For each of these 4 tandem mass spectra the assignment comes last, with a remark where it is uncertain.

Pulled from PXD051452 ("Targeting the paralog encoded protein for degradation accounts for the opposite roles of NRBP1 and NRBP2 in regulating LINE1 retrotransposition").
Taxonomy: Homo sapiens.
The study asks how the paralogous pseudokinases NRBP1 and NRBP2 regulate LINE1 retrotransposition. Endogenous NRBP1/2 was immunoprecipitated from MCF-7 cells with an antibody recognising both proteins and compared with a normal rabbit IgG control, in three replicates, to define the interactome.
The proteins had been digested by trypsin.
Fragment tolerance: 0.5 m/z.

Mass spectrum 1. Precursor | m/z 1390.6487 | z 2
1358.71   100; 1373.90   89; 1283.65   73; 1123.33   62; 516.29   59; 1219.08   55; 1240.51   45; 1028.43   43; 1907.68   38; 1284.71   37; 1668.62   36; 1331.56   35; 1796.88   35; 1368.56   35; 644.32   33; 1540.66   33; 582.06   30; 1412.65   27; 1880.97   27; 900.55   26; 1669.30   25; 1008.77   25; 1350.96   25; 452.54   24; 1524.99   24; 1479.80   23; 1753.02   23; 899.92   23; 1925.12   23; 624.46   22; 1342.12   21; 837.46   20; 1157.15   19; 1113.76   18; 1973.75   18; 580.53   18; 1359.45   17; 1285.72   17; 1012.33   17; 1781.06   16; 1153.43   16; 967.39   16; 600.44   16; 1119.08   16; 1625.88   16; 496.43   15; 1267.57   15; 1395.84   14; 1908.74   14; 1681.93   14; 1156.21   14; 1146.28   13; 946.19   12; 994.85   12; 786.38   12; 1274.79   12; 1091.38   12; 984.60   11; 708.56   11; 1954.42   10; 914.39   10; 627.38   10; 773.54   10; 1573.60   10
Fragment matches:
516.29 → y4
644.32 → y5 +Q
900.55 → y7 +QQ
1028.43 → y8 +Q
1412.65 → y11 +QQQ
1540.66 → y12 +Q
1668.62 → y13 +Q
1796.88 → y14 +Q
1925.12 → y15 +Q
1091.38 → y17++ +QQ
1219.08 → y19++ +QQ
600.44 → b5
984.60 → b8 +QQQ
1240.51 → b10 +QQ
1368.56 → b11 +Q
1753.02 → b14 +QQQ
1880.97 → b15 +Q
627.38 → y5-NH3
1267.57 → y10-NH3
582.06 → b5-H2O
967.39 → b8-NH3
Suggested sequence: SQQQQQQQQQQQQQQQQQPM[+15.9949]PR [confident]
Cleavages seen: 11 of 21

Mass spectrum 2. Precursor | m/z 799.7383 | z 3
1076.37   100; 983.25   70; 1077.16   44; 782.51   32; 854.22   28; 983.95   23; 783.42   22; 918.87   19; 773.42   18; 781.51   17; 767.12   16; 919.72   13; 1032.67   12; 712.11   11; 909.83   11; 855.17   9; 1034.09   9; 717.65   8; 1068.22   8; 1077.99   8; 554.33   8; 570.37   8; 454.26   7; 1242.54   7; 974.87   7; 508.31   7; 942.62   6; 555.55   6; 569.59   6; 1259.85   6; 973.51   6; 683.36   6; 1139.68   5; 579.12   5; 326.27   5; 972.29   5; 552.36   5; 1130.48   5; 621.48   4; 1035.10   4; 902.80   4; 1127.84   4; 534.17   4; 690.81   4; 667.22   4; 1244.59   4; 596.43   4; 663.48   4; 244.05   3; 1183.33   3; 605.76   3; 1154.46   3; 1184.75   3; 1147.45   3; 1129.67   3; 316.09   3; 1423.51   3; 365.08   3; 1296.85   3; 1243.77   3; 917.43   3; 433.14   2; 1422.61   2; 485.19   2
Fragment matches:
244.05 → y2 +PK
554.33 → y5 +VPN
854.22 → y16++
918.87 → y17++ +E
983.25 → y18++ +E
1032.67 → y19++ +V
1076.37 → y20++ +S
767.12 → y21+++ +F
433.14 → b4
316.09 → b3-H2O
717.65 → y13-H2O++ or y20+++
909.83 → y17-H2O++ or y17-NH3++
Suggested sequence: VFSVEESPALEAPPM[+15.9949]DKVPNPK [fairly confident]
Cleavages seen: 8 of 21

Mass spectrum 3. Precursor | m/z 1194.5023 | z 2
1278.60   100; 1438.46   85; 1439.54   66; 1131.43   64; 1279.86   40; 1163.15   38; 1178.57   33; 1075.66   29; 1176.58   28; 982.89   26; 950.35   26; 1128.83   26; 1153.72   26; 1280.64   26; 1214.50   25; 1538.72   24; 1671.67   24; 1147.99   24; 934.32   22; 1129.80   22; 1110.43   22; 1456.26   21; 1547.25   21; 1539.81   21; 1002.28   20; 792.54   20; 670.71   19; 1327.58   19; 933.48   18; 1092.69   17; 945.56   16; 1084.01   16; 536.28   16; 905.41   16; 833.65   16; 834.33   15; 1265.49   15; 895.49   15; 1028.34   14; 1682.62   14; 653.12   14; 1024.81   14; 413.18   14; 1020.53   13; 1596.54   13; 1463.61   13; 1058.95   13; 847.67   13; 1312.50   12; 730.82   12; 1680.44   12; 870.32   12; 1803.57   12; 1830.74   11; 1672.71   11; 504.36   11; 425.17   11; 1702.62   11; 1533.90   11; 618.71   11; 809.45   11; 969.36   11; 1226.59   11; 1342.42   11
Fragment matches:
536.28 → y6
792.54 → y9 +GQA
905.41 → y10 +L
1278.60 → y13 +PM[+15.9949]E
1438.46 → y14 +C[+57.0215]
950.35 → b8
1110.43 → b9 +C[+57.0215]
1596.54 → b13
413.18 → b4-NH3
834.33 → b7-NH3
933.48 → b8-NH3
1439.54 → y14 isotope
Suggested sequence: QEDGEEYVC[+57.0215]PM[+15.9949]ELGQASGSASK [tentative]

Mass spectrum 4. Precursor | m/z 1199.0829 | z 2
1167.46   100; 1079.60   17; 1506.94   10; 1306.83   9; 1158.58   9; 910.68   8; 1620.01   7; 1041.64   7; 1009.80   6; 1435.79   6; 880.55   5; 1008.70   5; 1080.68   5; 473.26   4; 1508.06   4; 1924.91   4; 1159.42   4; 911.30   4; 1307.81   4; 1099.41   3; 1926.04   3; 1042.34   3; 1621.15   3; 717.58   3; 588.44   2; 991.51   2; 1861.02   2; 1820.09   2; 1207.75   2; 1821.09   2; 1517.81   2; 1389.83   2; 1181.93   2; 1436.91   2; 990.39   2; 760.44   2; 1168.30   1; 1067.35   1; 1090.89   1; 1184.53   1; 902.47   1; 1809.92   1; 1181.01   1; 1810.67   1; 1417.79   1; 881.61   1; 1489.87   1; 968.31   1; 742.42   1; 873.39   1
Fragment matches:
473.26 → y4
588.44 → y5 +D
717.58 → y6 +E
880.55 → y7 +Y
1008.70 → y8 +Q
1079.60 → y9 +A
1207.75 → y10 +K
1306.83 → y11 +V
1435.79 → y12 +E
1506.94 → y13 +A
1620.01 → y14 +I
1820.09 → y16 +SI
910.68 → y16++
1041.64 → y18++ +M[+15.9949]D
1099.41 → y19++ +D
1389.83 → b13
1517.81 → b14 +Q
1924.91 → b17 +YED
991.51 → y8-NH3
1417.79 → y12-H2O
760.44 → b7-H2O
881.61 → y7 isotope
1080.68 → y9 isotope
1307.81 → y11 isotope
1436.91 → y12 isotope
1508.06 → y13 isotope
1621.15 → y14 isotope
1821.09 → y16 isotope
1926.04 → b17 isotope
Suggested sequence: SLDM[+15.9949]DSIIAEVKAQYEDIANR [confident]
Cleavages seen: 14 of 20